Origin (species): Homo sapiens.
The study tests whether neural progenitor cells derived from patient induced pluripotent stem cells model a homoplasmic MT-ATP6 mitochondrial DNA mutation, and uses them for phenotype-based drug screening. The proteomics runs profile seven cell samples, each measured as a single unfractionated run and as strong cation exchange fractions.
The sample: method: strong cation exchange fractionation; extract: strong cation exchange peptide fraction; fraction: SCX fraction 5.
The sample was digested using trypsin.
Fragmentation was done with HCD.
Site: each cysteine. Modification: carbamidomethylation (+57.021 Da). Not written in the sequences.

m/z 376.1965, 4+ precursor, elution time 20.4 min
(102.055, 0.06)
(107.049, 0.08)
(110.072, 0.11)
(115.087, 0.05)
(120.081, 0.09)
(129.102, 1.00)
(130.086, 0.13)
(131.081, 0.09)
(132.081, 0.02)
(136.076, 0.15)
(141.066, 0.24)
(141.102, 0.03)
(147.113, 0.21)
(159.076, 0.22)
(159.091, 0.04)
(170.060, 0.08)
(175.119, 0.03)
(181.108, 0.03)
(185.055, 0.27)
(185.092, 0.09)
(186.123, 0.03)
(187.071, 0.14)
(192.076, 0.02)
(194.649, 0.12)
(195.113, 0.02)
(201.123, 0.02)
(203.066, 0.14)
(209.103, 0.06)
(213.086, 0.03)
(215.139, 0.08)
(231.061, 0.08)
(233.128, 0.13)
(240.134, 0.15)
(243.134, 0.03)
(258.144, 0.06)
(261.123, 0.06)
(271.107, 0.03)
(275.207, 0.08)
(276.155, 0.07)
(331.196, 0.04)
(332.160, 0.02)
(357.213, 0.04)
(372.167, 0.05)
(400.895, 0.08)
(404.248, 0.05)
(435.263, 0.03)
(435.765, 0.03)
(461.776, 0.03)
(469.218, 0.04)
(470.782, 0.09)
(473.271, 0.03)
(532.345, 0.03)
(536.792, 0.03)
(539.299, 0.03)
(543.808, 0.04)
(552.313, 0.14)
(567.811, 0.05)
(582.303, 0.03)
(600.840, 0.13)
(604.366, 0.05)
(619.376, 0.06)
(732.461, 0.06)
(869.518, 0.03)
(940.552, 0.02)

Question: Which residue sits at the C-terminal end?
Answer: Lysine [K].

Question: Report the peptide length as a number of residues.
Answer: The peptide is 13 residues long.

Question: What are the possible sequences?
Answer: ADDPYAHLSKKEK
Est. probability: 99%

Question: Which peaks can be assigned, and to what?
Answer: 147.11 -> y1; 276.16 -> y2; 404.25 -> y3; 532.35 -> y4; 619.38 -> y5; 732.46 -> y6; 869.52 -> y7; 435.26 -> y7^2+; 940.55 -> y8; 470.78 -> y8^2+; 552.31 -> y9^2+; 600.84 -> y10^2+; 400.90 -> y10^3+; 187.07 -> b2; 129.10 -> y1-18; 130.09 -> y1-17; 258.14 -> y2-18; 461.78 -> y8-18^2+; 159.08 -> a2; 332.16 -> int(PYA); 372.17 -> int(YAH); 469.22 -> int(PYAH); 473.27 -> int(SKKE); 582.30 -> int(PYAHL); 102.06 -> imm E; 110.07 -> imm H; 136.08 -> imm Y; 435.77 -> y7^2+ isotope

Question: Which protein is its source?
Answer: ATP-binding cassette sub-family F member 1 (ABCF1, Q8NE71), residues 246 to 258.

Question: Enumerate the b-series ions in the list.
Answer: b2.